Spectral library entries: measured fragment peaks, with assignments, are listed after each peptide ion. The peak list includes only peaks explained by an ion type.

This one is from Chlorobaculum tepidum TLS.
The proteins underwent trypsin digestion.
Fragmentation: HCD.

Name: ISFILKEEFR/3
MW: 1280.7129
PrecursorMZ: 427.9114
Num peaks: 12
201.123 12 b2
226.119 78 y3++
322.188 42 y2
348.192 15 b3
354.687 10 y5++
371.229 16 internal LKE
411.230 13 y6++
451.230 16 y3
580.273 48 y4
708.367 82 y5
821.451 100 y6
934.534 31 y7
Conf.: 0.99

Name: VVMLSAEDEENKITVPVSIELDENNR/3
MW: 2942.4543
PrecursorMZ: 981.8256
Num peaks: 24
197.128 14 internal VP
199.144 38 b2
231.116 4 internal VM
243.145 4 internal NK
266.149 8 internal PVS-H2O
284.160 7 internal PVS
330.184 12 b3
332.163 3 internal MLS
386.177 4 y3-NH3
403.204 5 y3
532.247 28 y4
643.326 4 y11++
647.272 13 y5
760.358 19 y6
871.387 5 y7-H2O
889.398 22 y7
1002.480 11 y8
1089.515 45 y9
1188.586 10 y10
1268.611 6 y11-NH3
1285.636 100 y11
1384.699 12 y12
1485.753 18 y13
1541.752 7 b14-H2O
Conf.: 0.99

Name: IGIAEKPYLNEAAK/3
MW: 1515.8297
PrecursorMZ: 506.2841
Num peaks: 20
201.086 11 internal AE
201.123 33 y2-NH3
218.150 10 y2
240.134 28 internal EK-H2O
242.149 18 internal GIA
244.092 5 internal NE
258.144 4 internal EK
261.123 7 internal PY
371.192 6 internal GIAE
418.229 6 y4
453.238 6 y8++
517.287 8 y9++
532.271 5 y5
617.328 10 y11++
702.378 26 y13++
808.419 11 y7
905.472 100 y8
1033.567 14 y9
1162.604 8 y10
1233.641 9 y11
Conf.: 0.99

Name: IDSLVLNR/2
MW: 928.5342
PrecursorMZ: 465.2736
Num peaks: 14
185.164 34 internal LV-CO
201.123 36 a2
213.159 12 internal LV
229.118 35 b2
272.135 11 y2-NH3
289.161 8 y2
298.139 22 b3-H2O
316.150 17 b3
402.246 39 y3
501.314 57 y4
614.398 16 y5
701.430 100 y6
798.446 12 y7-H2O
816.457 80 y7
Conf.: 0.99